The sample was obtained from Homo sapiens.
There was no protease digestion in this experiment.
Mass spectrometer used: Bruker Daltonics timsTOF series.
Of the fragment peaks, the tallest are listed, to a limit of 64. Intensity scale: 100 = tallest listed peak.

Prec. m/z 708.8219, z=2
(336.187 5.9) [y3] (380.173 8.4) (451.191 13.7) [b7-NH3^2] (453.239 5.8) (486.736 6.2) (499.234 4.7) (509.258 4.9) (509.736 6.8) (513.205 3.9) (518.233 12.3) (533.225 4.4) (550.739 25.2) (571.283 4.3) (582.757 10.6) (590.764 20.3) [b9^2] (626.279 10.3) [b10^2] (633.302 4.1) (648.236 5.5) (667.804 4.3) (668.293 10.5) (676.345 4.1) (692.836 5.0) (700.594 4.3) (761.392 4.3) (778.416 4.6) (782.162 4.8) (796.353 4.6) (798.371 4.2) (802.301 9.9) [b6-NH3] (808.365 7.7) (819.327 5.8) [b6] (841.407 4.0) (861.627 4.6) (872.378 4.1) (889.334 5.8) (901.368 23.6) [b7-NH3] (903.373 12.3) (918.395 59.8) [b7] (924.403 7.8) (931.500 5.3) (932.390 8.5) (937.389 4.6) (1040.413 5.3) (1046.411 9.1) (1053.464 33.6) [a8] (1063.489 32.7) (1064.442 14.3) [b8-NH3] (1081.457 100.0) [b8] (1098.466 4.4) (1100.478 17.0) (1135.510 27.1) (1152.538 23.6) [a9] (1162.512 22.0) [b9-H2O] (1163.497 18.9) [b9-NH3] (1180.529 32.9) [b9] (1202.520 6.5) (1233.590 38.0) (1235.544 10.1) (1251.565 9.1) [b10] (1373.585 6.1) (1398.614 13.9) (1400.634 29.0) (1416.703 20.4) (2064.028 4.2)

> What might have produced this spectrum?
QEEERM(ox)VYVAF (very high, 99%)

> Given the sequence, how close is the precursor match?
The computed m/z is 708.8268; the error is therefore -7.0 ppm.